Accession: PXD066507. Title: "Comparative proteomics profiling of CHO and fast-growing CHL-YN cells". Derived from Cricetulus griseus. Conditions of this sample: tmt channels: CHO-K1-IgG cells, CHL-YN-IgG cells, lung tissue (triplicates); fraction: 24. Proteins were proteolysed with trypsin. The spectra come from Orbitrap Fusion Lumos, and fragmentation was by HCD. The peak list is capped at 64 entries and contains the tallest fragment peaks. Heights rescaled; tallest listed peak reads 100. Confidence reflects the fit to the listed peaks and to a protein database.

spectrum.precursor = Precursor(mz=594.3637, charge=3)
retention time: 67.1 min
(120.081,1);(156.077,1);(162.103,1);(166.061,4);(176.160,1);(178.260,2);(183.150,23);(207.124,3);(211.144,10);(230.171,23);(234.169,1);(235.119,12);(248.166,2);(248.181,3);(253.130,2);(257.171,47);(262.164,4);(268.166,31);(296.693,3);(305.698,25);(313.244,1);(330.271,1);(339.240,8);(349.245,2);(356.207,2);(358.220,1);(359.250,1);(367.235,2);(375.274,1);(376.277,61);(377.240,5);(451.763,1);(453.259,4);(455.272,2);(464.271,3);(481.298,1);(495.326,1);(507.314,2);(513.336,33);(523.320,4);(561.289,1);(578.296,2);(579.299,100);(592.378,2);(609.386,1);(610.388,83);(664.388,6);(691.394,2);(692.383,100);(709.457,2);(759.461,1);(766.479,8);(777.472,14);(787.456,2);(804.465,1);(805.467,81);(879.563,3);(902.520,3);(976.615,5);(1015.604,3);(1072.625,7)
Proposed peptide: [TMT6plex]-FSDLIPIGVPHK[TMT6plex] (prob. 0.95)
Chemical formula: C79[13C]8H139N17[15N]2O20; Calculated monoisotopic mass: 1780.0653 Da; Error: +2.2 ppm; Explained intensity: 92%; Bonds covered: 11 of 11; Neutral mass: 1780.069 Da; Residues the ladder does not order: none
Interpreted peaks: 376.277 is y1 +K[TMT6plex], 513.336 is y2 +H, 257.171 is y2++, 610.388 is y3 +P, 305.698 is y3++, 709.457 is y4 +V, 766.479 is y5 +G, 879.563 is y6 +I, 976.615 is y7 +P, 377.240 is b1 +[TMT6plex]-F, 464.271 is b2 +S, 579.299 is b3 +D, 692.383 is b4 +L, 805.467 is b5 +I, 902.520 is b6 +P, 1015.604 is b7 +I, 1072.625 is b8 +G, 359.250 is y1-NH3, 495.326 is y2-H2O, 592.378 is y3-H2O, 561.289 is b3-H2O, 787.456 is b5-H2O, 349.245 is a1, 664.388 is a4, 777.472 is a5, 183.150 is IP-CO internal, 207.124 is PH-CO internal, 211.144 is IP internal, 235.119 is PH internal, 268.166 is PIG internal, 367.235 is PIGV internal, 120.081 is F immonium, 230.171 is tag ion